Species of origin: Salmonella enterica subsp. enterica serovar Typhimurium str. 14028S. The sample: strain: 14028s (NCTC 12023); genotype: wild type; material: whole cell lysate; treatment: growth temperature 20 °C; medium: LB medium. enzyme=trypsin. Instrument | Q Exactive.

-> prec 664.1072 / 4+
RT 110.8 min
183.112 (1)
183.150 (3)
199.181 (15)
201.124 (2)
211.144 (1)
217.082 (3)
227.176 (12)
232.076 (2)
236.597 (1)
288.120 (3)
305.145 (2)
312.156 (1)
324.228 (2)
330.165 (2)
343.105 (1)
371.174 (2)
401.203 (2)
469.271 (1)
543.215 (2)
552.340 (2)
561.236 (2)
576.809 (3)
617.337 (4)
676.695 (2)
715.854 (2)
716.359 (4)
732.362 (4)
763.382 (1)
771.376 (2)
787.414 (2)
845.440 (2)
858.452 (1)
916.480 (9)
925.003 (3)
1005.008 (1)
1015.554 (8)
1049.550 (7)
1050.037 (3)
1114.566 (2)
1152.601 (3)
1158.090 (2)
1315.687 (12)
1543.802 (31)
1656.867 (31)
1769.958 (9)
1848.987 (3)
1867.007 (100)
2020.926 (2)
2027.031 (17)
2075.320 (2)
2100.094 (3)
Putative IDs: {"LLLSEAC(cam)PLILDYHVALDNAREK": "99%"}
Bonds covered: 15 of 22
Ions assigned: 183.112 is int LS-H2O, 183.150 is int PL-CO, 199.181 is a2, 201.124 is int LS, 211.144 is int PL, 217.082 is int SE, 227.176 is b2, 232.076 is int AC(cam), 288.120 is int SEA, 312.156 is int LSE-H2O, 324.228 is int PLI, 330.165 is int LSE, 371.174 is int C(cam)PL, 401.203 is int LSEA, 552.340 is int PLILD, 576.809 is y10²⁺, 617.337 is y5, 715.854 is y12²⁺, 732.362 is y6, 763.382 is y13-H2O²⁺, 845.440 is y7, 916.480 is y8, 925.003 is y16-H2O²⁺, 1005.008 is y17-H2O²⁺, 1015.554 is y9, 1049.550 is y18²⁺, 1152.601 is y10, 1315.687 is y11, 1543.802 is y13, 1656.867 is y14, 1769.958 is y15, 1848.987 is y16-H2O, 1867.007 is y16, 2027.031 is y17